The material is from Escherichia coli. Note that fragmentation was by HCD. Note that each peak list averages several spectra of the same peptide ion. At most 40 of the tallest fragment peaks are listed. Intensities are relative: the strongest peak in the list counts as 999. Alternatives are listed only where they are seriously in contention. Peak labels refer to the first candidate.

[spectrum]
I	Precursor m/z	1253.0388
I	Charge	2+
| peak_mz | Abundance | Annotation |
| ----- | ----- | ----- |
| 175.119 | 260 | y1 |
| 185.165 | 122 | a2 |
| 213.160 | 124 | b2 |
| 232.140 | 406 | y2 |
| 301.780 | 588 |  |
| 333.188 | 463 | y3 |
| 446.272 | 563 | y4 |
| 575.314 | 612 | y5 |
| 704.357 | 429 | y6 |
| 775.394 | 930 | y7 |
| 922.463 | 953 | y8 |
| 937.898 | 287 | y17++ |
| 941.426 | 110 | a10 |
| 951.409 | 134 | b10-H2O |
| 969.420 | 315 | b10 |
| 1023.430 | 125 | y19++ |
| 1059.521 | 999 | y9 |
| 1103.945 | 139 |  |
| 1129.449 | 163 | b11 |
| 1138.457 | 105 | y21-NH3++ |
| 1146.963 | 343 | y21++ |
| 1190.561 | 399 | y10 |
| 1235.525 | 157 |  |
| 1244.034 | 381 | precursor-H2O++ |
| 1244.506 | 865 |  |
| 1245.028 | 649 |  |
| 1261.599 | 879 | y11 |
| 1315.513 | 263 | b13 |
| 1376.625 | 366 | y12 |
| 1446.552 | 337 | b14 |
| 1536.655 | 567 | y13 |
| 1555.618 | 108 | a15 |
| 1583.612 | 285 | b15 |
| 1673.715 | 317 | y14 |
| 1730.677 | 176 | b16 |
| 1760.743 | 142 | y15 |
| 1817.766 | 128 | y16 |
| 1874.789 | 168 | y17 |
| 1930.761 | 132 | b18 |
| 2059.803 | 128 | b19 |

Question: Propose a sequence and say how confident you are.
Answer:
  VLSC[+57.0215]GNGGSHC[+57.0215]DAMHFAEELTGR (confidence 99%)

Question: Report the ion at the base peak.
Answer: m/z 1059.521 = y9; the last 9 residues (HFAEELTGR), charge 1+.

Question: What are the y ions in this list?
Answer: y1, y2, y3, y4, y5, y6, y7, y8, y9, y10, y11, y12, y13, y14, y15, y16, y17, y19 and y21.